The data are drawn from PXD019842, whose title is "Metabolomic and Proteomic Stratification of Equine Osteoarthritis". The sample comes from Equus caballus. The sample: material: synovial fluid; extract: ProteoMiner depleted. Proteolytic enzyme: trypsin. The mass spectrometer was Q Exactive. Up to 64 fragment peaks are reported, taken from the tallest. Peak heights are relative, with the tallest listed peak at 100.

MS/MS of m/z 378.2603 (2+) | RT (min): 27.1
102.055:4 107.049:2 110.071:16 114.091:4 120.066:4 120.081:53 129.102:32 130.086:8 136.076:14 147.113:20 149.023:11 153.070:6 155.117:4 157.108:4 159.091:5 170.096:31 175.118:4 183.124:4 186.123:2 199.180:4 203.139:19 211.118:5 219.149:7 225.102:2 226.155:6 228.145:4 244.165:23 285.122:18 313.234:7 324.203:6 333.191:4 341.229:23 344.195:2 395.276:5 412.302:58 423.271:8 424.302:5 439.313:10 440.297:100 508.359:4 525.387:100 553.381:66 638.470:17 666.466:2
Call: RALVILA
Conf.: 95%
PTMs: none; Elemental formula: C35H66N10O8; Theoretical neutral mass: 754.5065 Da; Explained intensity: 57%; Bond coverage: 5 of 6; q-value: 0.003; From protein: protein deglycase (PARK7, A0A9L0SBB9); Protein positions: 5-11; Taxon: Equus caballus; Observed mass: 754.506 Da
Peak assignments: y2 (203.139); b2-NH3 (211.118); b2 (228.145); a3 (313.234); b3-NH3 (324.203); b3 (341.229); a4 (412.302); b4-NH3 (423.271); b4 (440.297); a5 (525.387); b5 (553.381); a6 (638.470); b6 (666.466)